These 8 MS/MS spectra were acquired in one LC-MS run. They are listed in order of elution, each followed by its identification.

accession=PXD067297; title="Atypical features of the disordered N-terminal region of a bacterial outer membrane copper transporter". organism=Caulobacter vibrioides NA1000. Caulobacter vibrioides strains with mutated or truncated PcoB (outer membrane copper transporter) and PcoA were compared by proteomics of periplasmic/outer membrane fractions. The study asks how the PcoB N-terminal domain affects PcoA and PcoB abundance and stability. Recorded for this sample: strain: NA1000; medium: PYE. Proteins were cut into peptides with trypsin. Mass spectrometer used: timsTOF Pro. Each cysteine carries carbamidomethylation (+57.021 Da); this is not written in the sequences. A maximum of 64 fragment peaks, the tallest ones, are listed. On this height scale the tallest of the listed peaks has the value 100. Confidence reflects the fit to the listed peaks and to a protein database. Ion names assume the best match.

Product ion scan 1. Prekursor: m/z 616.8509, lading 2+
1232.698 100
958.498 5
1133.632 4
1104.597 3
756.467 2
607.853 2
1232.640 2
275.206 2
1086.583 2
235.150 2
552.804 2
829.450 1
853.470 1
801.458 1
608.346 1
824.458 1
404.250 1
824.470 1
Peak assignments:
mz,ion
275.206,y2 +KK
404.250,y3 +E
756.467,y6 +RPV
1133.632,y9 +YVD
829.450,b7
958.498,b8 +E
1086.583,b9 +K
853.470,y7-H2O
801.458,a7
607.853,precursor-H2O²⁺
608.346,precursor-NH3²⁺
1232.698,precursor
Peptide call: VYVDRPVEKK, 0.99
Precursor error: -4.2 ppm | Bond coverage: 5 of 9 | Measured neutral mass: 1231.687 Da | Residues the ladder does not order: Y2-D4, R5-V7

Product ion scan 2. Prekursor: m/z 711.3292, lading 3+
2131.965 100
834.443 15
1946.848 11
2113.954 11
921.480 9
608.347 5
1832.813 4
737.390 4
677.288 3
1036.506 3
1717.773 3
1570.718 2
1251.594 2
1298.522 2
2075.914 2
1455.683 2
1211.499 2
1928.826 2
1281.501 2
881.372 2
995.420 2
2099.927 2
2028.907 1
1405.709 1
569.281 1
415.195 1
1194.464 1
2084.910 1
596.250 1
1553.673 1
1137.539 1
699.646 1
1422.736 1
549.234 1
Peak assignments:
mz,ion
608.347,y5
737.390,y6 +E
834.443,y7 +P
921.480,y8 +S
1036.506,y9 +D
1137.539,y10 +T
569.281,y10²⁺
1251.594,y11 +N
1455.683,y13 +GF
1570.718,y14 +D
1717.773,y15 +F
1832.813,y16 +D
1946.848,y17 +N
415.195,b4
677.288,b6 +FD
881.372,b8 +GF
995.420,b9 +N
1211.499,b11 +TD
1298.522,b12 +S
1553.673,y14-NH3
1928.826,y17-H2O
1194.464,b11-NH3
1281.501,b12-NH3
2131.965,precursor
Peptide call: GKNDFDGFNTDSPEFGRTK, 0.99
Precursor error: +2.4 ppm | Bond coverage: 12 of 18 | Measured neutral mass: 2130.966 Da | Residues the ladder does not order: G1-K2, G7-F8, F15-K19

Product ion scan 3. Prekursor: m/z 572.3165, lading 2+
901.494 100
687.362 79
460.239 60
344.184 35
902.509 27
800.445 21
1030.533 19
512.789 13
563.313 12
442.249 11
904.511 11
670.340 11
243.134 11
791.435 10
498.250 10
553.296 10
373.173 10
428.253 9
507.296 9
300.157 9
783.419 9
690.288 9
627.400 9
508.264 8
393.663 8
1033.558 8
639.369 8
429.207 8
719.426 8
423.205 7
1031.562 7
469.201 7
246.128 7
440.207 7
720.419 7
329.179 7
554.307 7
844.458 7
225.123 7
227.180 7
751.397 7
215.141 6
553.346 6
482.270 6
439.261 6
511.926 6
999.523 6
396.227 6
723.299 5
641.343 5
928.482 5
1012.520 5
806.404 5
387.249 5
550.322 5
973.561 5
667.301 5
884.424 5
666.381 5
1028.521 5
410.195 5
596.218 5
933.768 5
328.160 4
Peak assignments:
mz,ion
460.239,y4
687.362,y6 +NI
800.445,y7 +I
901.494,y8 +T
1030.533,y9 +E
243.134,b2 +IE
344.184,b3 +T
670.340,y6-NH3
783.419,y7-NH3
442.249,y8-H2O²⁺
1012.520,y9-H2O
225.123,b2-H2O
553.296,b5-H2O
666.381,b6-H2O
215.141,a2
563.313,precursor-H2O²⁺
329.179,int. TIN
Peptide call: IETINIPTDK, 0.99
Precursor error: +0.1 ppm | Bond coverage: 5 of 9 | Measured neutral mass: 1142.618 Da | Residues the ladder does not order: N5-I6, P7-K10

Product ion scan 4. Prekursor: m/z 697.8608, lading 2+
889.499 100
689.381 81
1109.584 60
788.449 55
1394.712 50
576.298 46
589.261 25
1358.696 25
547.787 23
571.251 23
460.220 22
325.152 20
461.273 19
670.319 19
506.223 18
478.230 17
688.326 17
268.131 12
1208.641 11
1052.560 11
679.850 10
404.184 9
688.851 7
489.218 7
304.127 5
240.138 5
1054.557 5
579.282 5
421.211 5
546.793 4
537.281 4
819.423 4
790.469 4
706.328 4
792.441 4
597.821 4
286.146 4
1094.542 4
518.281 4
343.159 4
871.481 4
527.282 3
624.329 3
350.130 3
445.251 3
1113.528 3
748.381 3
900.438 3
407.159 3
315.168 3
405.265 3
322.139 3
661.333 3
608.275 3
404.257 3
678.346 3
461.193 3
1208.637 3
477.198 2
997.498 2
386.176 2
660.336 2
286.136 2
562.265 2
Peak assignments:
mz,ion
404.257,y4
461.273,y5 +G
576.298,y6 +D
689.381,y7 +L
788.449,y8 +V
889.499,y9 +T
445.251,y9²⁺
1052.560,y10 +Y
1109.584,y11 +G
1208.641,y12 +V
286.136,b3 +EGV
343.159,b4 +G
506.223,b5 +Y
706.328,b7 +TV
819.423,b8 +L
871.481,y9-H2O
624.329,y13-H2O²⁺
268.131,b3-H2O
325.152,b4-H2O
589.261,b6-H2O
688.326,b7-H2O
315.168,a4
478.230,a5
678.346,a7
688.851,precursor-H2O²⁺
1394.712,precursor
304.127,int. GYT-H2O
322.139,int. GYT
Peptide call: EGVGYTVLDGSAVK, 0.99
Precursor error: -1.3 ppm | Bond coverage: 9 of 13 | Measured neutral mass: 1393.707 Da | Residues the ladder does not order: E1-G2, S11-K14

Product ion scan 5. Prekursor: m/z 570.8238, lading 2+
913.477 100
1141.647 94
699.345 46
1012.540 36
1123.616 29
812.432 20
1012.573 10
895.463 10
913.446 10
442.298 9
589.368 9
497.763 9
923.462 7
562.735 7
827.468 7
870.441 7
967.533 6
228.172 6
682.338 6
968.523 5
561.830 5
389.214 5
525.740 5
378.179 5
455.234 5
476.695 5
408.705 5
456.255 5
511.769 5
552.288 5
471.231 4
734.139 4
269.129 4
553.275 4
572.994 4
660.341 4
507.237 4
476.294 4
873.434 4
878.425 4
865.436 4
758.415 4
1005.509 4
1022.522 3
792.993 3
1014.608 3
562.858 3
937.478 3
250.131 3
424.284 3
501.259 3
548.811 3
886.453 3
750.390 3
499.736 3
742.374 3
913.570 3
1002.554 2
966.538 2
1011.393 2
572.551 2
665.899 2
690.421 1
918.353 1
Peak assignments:
mz,ion
552.288,y4
699.345,y5 +F
812.432,y6 +I
913.477,y7 +T
1012.540,y8 +V
228.172,b2 +KV
442.298,b4 +TI
589.368,b5 +F
690.421,b6 +T
966.538,b8 +FE
895.463,y7-H2O
497.763,y8-H2O²⁺
424.284,b4-H2O
561.830,precursor-H2O²⁺
Peptide call: KVTIFTFER, 0.99
Precursor error: -0.7 ppm | Bond coverage: 7 of 8 | Measured neutral mass: 1139.633 Da | Residues the ladder does not order: F7-E8

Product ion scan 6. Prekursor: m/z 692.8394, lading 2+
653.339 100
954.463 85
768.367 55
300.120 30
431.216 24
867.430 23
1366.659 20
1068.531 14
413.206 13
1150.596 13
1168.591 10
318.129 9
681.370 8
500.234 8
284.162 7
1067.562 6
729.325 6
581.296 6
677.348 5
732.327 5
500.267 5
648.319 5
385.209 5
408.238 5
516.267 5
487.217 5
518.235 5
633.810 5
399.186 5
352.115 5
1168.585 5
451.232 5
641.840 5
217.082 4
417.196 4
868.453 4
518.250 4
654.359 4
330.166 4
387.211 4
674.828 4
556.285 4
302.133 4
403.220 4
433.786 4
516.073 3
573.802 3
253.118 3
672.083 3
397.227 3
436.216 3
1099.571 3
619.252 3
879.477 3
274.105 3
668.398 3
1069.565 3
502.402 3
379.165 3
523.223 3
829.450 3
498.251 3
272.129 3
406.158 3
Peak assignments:
mz,ion
556.285,y4
653.339,y5 +P
768.367,y6 +D
867.430,y7 +V
954.463,y8 +S
1067.562,y9 +I
1168.591,y10 +T
217.082,b2 +TD
318.129,b3 +T
431.216,b4 +I
518.250,b5 +S
732.327,b7 +VD
1150.596,y10-H2O
633.810,y11-NH3²⁺
300.120,b3-H2O
413.206,b4-H2O
500.234,b5-H2O
403.220,a4
302.133,int. SVD
330.166,int. DTI
399.186,int. SVDP
417.196,int. DTIS
Peptide call: TDTISVDPYFAR, 0.99
Precursor error: -2.0 ppm | Bond coverage: 7 of 11 | Measured neutral mass: 1383.664 Da | Residues the ladder does not order: T1-D2, Y9-R12

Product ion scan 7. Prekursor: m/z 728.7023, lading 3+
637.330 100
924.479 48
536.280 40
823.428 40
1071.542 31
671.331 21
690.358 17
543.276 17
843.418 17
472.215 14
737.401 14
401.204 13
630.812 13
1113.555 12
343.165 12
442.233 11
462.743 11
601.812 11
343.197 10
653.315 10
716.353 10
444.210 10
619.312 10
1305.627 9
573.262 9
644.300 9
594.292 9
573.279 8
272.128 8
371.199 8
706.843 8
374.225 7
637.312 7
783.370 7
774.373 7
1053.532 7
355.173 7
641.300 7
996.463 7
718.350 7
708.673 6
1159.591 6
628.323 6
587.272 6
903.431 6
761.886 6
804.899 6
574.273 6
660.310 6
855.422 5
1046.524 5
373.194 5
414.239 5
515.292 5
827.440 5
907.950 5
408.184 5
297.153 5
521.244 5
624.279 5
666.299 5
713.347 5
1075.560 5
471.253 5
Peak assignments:
mz,ion
536.280,y4
637.330,y5 +T
823.428,y7 +SV
924.479,y8 +T
462.743,y8²⁺
1071.542,y9 +F
671.331,y12²⁺ +NGV
272.128,b3 +GVD
371.199,b4 +V
442.233,b5 +A
543.276,b6 +T
843.418,b9 +TQA
1113.555,b12 +NGV
619.312,y5-H2O
1053.532,y9-H2O
761.886,y14-H2O²⁺
996.463,b11-H2O
343.197,a4
Peptide call: GVDVATTQANGVFTSVTYTPR, 0.99
Precursor error: -0.4 ppm | Bond coverage: 10 of 20 | Measured neutral mass: 2183.085 Da | Residues the ladder does not order: G1-D3, T7-A9, N10-V12, S15-V16, Y18-R21

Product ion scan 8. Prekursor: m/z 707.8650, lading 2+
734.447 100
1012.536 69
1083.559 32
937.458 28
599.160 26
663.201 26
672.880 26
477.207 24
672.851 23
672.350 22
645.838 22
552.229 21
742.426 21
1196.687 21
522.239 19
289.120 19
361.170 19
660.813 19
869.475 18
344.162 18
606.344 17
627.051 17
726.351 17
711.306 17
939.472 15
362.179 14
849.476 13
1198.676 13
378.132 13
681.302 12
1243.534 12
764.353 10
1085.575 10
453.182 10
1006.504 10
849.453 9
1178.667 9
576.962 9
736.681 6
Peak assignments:
mz,ion
734.447,y6
849.476,y7 +D
1012.536,y8 +Y
1083.559,y9 +A
672.350,y11²⁺ +M[Oxidation]L
681.302,b6
672.851,y11²⁺ M+1
Peptide call: AM[Oxidation]LAYDPTYLLK, 0.90
Precursor error: -4.2 ppm | Bond coverage: 5 of 11 | Measured neutral mass: 1413.715 Da | Residues the ladder does not order: M2-L3, P7-K12